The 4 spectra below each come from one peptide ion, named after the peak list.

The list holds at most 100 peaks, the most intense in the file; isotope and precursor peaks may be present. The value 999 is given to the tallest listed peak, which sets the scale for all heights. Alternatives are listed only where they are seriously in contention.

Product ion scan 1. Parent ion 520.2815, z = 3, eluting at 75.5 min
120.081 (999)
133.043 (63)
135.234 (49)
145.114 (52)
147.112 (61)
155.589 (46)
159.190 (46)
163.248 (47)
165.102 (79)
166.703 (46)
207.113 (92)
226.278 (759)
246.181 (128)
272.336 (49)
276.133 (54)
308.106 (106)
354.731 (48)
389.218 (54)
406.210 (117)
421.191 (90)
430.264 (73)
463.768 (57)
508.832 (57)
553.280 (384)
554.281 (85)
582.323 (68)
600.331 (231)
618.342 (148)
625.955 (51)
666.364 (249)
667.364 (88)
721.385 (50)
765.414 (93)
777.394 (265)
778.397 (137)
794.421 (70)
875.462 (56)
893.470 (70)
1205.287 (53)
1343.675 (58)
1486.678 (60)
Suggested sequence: KSTITSFQIFC[Carbamidomethyl]VK
Reliability: 0.99
Peak annotations: 120.081 (imm. F), 133.043 (imm. C(cam)), 147.112 (y1), 246.181 (y2), 276.133 (internal FQ), 308.106 (internal FC[Carbamidomethyl]), 389.218 (internal FQI), 406.210 (y3), 421.191 (internal IFC[Carbamidomethyl]), 430.264 (b4), 553.280 (y4), 554.281 (y4 M+1), 600.331 (b6-H2O), 618.342 (b6), 666.364 (y5), 667.364 (y5 M+1), 765.414 (b7), 777.394 (y6-NH3), 778.397 (y6-NH3 M+1), 794.421 (y6), 875.462 (b8-H2O), 893.470 (b8)

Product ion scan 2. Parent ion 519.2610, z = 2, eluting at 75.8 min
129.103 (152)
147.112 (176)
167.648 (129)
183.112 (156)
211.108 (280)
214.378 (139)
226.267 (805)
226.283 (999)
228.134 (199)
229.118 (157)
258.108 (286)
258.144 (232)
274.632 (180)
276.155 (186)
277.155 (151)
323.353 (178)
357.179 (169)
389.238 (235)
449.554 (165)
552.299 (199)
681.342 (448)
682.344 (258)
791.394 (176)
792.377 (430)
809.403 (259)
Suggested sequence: [Acetyl]-SVQEYIEK
Reliability: 0.99
Peak annotations: 129.103 (y1-H2O), 147.112 (y1), 211.108 (b2-H2O), 228.134 (internal VQ), 229.118 (b2), 258.108 (internal QE), 258.144 (y2-H2O), 276.155 (y2), 277.155 (internal YI), 357.179 (b3), 389.238 (y3), 552.299 (y4), 681.342 (y5), 682.344 (y5 M+1), 791.394 (y6-H2O), 792.377 (y6-NH3), 809.403 (y6)

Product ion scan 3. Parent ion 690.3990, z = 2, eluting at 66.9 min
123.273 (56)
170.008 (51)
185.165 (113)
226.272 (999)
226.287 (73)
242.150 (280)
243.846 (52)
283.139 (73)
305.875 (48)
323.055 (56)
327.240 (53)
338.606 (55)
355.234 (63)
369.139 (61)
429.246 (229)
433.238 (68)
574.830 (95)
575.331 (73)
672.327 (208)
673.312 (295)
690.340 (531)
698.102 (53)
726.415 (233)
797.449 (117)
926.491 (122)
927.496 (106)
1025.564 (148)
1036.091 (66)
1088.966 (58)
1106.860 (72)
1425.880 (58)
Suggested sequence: AAVIVEAPSLPANK
Reliability: 0.90
Peak annotations: 242.150 (b3), 283.139 (internal PAN), 327.240 (a4), 355.234 (b4), 429.246 (y4), 726.415 (y7), 797.449 (y8), 926.491 (y9), 927.496 (y9 M+1), 1025.564 (y10)

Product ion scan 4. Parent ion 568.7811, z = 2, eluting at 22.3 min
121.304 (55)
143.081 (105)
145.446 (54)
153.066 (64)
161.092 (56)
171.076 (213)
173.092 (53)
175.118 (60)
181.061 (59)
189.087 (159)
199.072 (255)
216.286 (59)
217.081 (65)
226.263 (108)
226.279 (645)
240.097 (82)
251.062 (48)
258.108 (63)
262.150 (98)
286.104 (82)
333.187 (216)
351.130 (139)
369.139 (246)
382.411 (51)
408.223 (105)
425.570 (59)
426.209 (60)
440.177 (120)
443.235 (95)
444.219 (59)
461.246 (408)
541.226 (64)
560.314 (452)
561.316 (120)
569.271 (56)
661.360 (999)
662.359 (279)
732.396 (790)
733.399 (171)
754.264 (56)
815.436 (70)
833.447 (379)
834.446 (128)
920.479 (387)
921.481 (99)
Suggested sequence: ESSTATVQASR
Reliability: 0.99
Peak annotations: 173.092 (internal TA), 175.118 (y1), 189.087 (a2), 199.072 (b2-H2O), 217.081 (b2), 262.150 (y2), 286.104 (b3-H2O), 333.187 (y3), 408.223 (y8-H2O++), 443.235 (y4-H2O), 444.219 (y4-NH3), 461.246 (y4), 560.314 (y5), 561.316 (y5 M+1), 661.360 (y6), 662.359 (y6 M+1), 732.396 (y7), 733.399 (y7 M+1), 815.436 (y8-H2O), 833.447 (y8), 834.446 (y8 M+1), 920.479 (y9), 921.481 (y9 M+1)

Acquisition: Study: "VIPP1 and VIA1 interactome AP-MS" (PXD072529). Species in the dataset: Synechocystis sp. PCC 6803 and Chlamydomonas reinhardtii. The sample: extract: co-immunoprecipitation eluate, in-gel trypsin digest. Cleavage enzyme: trypsin. Precursors were fragmented using HCD.